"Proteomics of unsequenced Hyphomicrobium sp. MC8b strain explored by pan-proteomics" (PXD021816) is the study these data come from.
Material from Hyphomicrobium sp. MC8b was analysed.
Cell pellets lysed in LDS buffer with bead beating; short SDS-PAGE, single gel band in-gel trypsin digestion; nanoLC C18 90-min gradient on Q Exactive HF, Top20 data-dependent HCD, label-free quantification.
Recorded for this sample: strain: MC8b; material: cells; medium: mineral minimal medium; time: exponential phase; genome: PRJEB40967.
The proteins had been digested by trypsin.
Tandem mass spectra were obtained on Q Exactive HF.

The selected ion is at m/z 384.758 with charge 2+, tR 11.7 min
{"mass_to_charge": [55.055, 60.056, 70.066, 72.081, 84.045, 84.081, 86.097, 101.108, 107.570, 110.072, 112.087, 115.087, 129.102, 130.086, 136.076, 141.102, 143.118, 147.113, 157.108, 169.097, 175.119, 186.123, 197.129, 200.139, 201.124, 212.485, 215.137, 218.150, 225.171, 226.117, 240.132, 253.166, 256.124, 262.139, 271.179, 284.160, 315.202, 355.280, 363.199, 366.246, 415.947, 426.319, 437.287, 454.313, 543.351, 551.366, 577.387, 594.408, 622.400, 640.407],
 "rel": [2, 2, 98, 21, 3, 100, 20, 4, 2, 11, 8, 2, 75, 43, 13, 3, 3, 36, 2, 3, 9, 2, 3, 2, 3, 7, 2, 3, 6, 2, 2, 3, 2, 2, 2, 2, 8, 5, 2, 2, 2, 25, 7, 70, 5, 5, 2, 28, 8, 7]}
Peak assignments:
70.066 immonium P
84.081 immonium K-NH3
86.097 immonium L/I
101.108 immonium K
112.087 immonium R-NH3
129.102 y1-H2O
130.086 y1-NH3
141.102 internal-AP-CO
147.113 y1
169.097 internal-AP
200.139 y2-H2O
201.124 y2-NH3
218.150 y2
240.132 internal-APA
253.166 b2-NH3
315.202 y3
355.280 a3
366.246 b3-NH3
426.319 a4
437.287 b4-NH3
454.313 b4
551.366 b5
594.408 a6
622.400 b6
Top hit: RLLAPAK
Conf.: 70%
Not ruled out: something else, 30%
Measured neutral mass: 767.501 Da